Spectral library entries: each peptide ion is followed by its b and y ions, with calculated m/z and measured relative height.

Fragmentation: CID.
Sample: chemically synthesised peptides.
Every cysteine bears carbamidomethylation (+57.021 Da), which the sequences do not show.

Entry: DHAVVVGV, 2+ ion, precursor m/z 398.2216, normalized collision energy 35
118.086 7 y1
175.108 43 y2
253.093 1 b2
274.176 18 y3
311.171 1 b6++
324.130 1 b3
339.682 24 b7++
340.708 6 y7++
373.245 11 y4
423.199 13 b4
472.313 3 y5
522.267 27 b5
621.336 100 b6
678.357 73 b7

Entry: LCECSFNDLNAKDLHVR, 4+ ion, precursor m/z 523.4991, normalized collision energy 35
175.119 1 y1
206.127 6 y3++
262.669 34 y4++
274.122 17 b2
318.182 1 y8+++
355.877 8 y9+++
384.230 2 y6++
394.219 5 y10+++
403.165 4 b3
411.246 6 y3
419.748 6 y7++
432.234 10 y11+++
476.770 20 y8++
481.256 10 y12+++
510.267 8 y13+++
533.312 10 y9++
563.195 23 b4
590.825 35 y10++
606.603 34 b15+++
639.357 25 y5
647.847 100 y11++
650.227 17 b5
659.968 39 y16+++
721.381 18 y12++
764.897 16 y13++
767.452 2 y6
784.329 39 b13++
797.296 4 b6
844.912 6 y14++
1026.366 4 b8

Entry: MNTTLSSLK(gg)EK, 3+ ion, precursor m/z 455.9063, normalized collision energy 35
147.113 6 y1
246.091 18 b2
259.650 8 y3++
276.155 34 y2
316.192 23 y4++
347.138 5 b3
359.708 28 y5++
403.224 35 y6++
448.186 22 b4
459.766 2 y7++
510.290 13 y8++
518.293 100 y3
545.782 12 b9++
560.814 57 y9++
561.270 64 b5
610.303 12 b10++
617.836 83 y10++
631.377 33 y4
648.302 5 b6
718.409 37 y5
735.334 9 b7
805.441 14 y6
848.418 2 b8
918.525 2 y7
1019.573 2 y8

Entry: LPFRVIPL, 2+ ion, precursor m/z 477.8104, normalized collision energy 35
211.144 1 b2
229.155 70 y2
342.239 2 y3
363.737 4 b6++
412.263 10 b7++
421.268 17 y7++
613.382 4 b5
726.466 100 b6
744.477 4 y6
841.529 2 y7

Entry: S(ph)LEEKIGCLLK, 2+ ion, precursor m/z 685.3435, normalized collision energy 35
260.197 9 y2
281.090 3 b2
295.670 2 y5++
352.212 2 y6++
373.281 6 y3
390.681 2 b6++
410.132 15 b3
416.260 4 y7++
419.191 1 b7++
480.781 25 y8++
499.207 7 b8++
533.312 16 y4
539.175 17 b4
545.302 48 y9++
590.333 100 y5
601.844 69 y10++
612.291 3 b10++
667.270 81 b5
703.417 51 y6
780.354 15 b6
831.512 31 y7
837.375 3 b7
960.555 61 y8
997.406 4 b8
1089.597 4 y9
1110.490 7 b9
1223.574 17 b10

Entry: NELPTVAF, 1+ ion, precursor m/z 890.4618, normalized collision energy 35
357.177 7 b3
437.239 1 y4
534.292 100 y5
555.277 4 b5
647.376 20 y6
654.346 96 b6
725.383 60 b7
776.419 2 y7